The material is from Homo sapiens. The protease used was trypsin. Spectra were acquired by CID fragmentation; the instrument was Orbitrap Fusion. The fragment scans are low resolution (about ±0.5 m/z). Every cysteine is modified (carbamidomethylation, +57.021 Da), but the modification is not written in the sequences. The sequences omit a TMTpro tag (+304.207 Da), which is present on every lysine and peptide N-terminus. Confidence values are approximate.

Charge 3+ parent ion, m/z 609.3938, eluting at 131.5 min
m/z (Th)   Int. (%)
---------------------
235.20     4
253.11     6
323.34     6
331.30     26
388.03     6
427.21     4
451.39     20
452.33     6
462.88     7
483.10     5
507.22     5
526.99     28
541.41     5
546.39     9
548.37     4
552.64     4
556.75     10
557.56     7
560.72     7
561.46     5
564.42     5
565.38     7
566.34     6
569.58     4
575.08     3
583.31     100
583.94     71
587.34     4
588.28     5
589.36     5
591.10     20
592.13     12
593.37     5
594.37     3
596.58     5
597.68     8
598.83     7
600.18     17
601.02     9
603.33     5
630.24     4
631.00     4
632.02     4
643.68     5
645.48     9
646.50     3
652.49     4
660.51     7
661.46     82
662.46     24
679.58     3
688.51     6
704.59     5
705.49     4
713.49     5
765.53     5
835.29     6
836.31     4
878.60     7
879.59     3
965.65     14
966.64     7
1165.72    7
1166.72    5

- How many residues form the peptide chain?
  The peptide is 11 residues long.

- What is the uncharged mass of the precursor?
  1825.160 Da, the result of (m/z minus 1.00728) times 3.

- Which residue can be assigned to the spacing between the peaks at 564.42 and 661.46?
  Observed 97.04, residue mass 97.05, matched to proline (P).

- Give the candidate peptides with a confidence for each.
    IQPPIAQLPIK | secure

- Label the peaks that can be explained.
  y1 = 451.39, y2 = 564.42, y3 = 661.46, y3^2+ = 331.30, b2 = 546.39, b6^2+ = 462.88, b7^2+ = 526.99, b8 = 1165.72, b8^2+ = 583.31, b10^2+ = 688.51, y1 13C = 452.33, y3 13C = 662.46, b8 13C = 1166.72